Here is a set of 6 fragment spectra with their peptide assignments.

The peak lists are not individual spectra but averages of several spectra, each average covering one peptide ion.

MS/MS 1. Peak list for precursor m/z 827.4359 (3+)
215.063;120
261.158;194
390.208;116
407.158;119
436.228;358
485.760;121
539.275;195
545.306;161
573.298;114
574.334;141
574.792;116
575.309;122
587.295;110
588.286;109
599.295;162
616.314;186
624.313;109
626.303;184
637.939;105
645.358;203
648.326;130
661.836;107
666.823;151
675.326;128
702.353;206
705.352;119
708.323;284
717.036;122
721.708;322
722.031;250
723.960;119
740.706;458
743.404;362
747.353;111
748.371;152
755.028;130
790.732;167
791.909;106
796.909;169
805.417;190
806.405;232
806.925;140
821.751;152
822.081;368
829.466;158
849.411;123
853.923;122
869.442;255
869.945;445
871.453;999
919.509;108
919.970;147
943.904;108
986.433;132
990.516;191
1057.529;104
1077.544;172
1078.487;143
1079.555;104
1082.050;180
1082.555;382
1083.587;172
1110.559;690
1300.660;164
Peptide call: LFGPSAAVPFGHDLTVPEALANTR
Estimated probability: 90%
Explained peaks: b2 (261.158); y3 (390.208); y8 2+ (436.228); y9 2+ (485.760); a6 (545.306); b6 (573.298); y5 (574.334); y6 (645.358); b14 2+ (705.352); y21 3+ (721.708); y21 3+ isotope (722.031); y22 3+ (740.706); b8 (743.404); b16 2+ (805.417); parent-NH3 3+ (821.751); parent-NH3 3+ isotope (822.081); b17 2+ (853.923); y16 2+ (869.442); y16 2+ isotope (869.945); y8 (871.453); y21 2+ (1082.050); y21 2+ isotope (1082.555); y22 2+ (1110.559)

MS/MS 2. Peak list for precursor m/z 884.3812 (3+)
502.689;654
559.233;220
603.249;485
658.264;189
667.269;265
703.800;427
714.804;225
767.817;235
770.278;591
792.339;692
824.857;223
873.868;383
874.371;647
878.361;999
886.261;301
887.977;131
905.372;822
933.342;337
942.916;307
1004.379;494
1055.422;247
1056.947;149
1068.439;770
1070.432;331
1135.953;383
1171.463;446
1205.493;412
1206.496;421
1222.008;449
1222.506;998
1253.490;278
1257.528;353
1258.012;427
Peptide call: HATC(+57.02)ANDYAIESIHYSC(+57.02)NYAYK
Estimated probability: 99%
Explained peaks: b9 2+ (502.689); b10 2+ (559.233); y9 2+ (603.249); b12-H2O 2+ (658.264); b12 2+ (667.269); b13-H2O 2+ (714.804); b7 (770.278); b14 2+ (792.339); b15 2+ (873.868); b15 2+ isotope (874.371); parent-H2O 3+ (878.361); y7 (905.372); b8 (933.342); b9 (1004.379); y8 (1068.439); b19 2+ (1135.953); b20 2+ (1171.463); y9 (1205.493); y9 isotope (1206.496); y20 2+ (1222.008); y20 2+ isotope (1222.506); y21 2+ (1257.528); y21 2+ isotope (1258.012)

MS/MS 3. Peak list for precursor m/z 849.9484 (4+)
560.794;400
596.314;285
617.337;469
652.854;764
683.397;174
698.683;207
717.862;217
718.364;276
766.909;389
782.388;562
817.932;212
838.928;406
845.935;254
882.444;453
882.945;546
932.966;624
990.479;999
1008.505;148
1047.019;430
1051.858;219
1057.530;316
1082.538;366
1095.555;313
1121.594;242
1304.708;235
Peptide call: ILEGTLHQDLLALDTSLEEMPHEKPAPTAVK
Estimated probability: 90%
Explained peaks: b10 2+ (560.794); b11 2+ (617.337); b12 2+ (652.854); y7 (683.397); y13 2+ (717.862); y13 2+ isotope (718.364); b14 2+ (766.909); y14 2+ (782.388); y15 2+ (838.928); y16 2+ (882.444); y16 2+ isotope (882.945); y17 2+ (932.966); y18 2+ (990.479); y19 2+ (1047.019); y29 3+ (1057.530); y20 2+ (1082.538); b12 (1304.708)

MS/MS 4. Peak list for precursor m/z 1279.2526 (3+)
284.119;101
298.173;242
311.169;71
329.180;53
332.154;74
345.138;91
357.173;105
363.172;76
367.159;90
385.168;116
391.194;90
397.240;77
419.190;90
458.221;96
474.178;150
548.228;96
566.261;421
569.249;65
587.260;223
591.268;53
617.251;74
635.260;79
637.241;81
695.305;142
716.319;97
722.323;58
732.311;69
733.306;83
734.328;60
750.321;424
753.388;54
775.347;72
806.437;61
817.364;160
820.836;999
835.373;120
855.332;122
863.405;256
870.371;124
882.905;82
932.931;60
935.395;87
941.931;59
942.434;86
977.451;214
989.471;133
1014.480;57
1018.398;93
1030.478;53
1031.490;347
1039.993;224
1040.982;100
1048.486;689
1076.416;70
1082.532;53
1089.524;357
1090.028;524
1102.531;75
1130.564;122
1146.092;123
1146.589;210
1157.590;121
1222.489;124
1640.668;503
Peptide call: ISQEEYLNAPGETYSVTLTVPGTYGFYC(+57.02)EPHQGAG
Estimated probability: 90%
Explained peaks: internal-PGE (284.119); internal-TVP (298.173); b3-H2O (311.169); b3 (329.180); y4 (332.154); internal-SQE (345.138); internal-PHQ (363.172); internal-PGET (385.168); internal-YLN (391.194); internal-PGTY (419.190); b4 (458.221); internal-SQEE (474.178); internal-PGETY (548.228); y6 (566.261); b5-H2O (569.249); b5 (587.260); internal-PGETYS (635.260); y7 (695.305); a6 (722.323); b6-H2O (732.311); b6-NH3 (733.306); b6 (750.321); y15 2+ (820.836); y8 (855.332); b7 (863.405); y16 2+ (870.371); b8 (977.451); y9 (1018.398); b9-H2O (1030.478); b9 (1048.486); y11 (1222.489); y15 (1640.668)

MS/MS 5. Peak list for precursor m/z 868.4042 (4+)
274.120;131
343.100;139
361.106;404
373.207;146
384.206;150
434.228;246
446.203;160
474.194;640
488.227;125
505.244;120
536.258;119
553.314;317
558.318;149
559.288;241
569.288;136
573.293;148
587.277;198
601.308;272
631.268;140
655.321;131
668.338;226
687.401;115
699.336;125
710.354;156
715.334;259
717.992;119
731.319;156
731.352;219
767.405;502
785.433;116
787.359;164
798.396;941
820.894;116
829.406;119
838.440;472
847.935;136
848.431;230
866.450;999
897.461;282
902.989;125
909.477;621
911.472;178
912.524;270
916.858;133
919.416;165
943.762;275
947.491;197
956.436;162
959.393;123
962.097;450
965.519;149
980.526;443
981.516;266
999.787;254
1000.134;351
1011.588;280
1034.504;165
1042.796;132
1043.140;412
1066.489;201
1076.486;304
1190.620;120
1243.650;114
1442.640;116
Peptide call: LC(+57.02)AELGADAASYVHC(+57.02)DVTVEDDVAAAVDHAVAR
Estimated probability: 90%
Explained peaks: b2 (274.120); y7 2+ (384.206); a4 (446.203); b4 (474.194); y5 (553.314); a5 (559.288); b5 (587.277); y13 2+ (655.321); y6 (668.338); b7 (715.334); y7 (767.405); y8 (838.440); y9 (909.477); y26 3+ (919.416); y28 3+ (962.097); y10 (980.526); y10 isotope (981.516); y29 3+ (999.787); y29 3+ isotope (1000.134); b30 3+ (1042.796); b30 3+ isotope (1043.140); y31 3+ (1066.489); y28 2+ (1442.640)

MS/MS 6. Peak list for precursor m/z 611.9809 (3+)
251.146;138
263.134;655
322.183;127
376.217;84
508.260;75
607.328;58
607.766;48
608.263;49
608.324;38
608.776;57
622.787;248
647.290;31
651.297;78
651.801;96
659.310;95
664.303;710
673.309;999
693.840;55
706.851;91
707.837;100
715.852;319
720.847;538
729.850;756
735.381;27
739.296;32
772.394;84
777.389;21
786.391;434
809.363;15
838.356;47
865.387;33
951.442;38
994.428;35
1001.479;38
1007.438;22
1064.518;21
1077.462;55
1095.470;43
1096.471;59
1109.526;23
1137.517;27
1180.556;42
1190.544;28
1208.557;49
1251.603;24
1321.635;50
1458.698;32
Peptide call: IHAWVQEHGGETILPF
Estimated probability: 99%
Explained peaks: b2 (251.146); y2 (263.134); b3 (322.183); y3 (376.217); b4 (508.260); b5 (607.328); b5 isotope (608.324); b11 2+ (622.787); b12-H2O 2+ (664.303); b12 2+ (673.309); b13-H2O 2+ (720.847); b13 2+ (729.850); b6 (735.381); b14-H2O 2+ (777.389); b14 2+ (786.391); b8 (1001.479); b13 (1458.698)

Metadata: Species of origin: Zea mays. Peptide fragmentation: CID.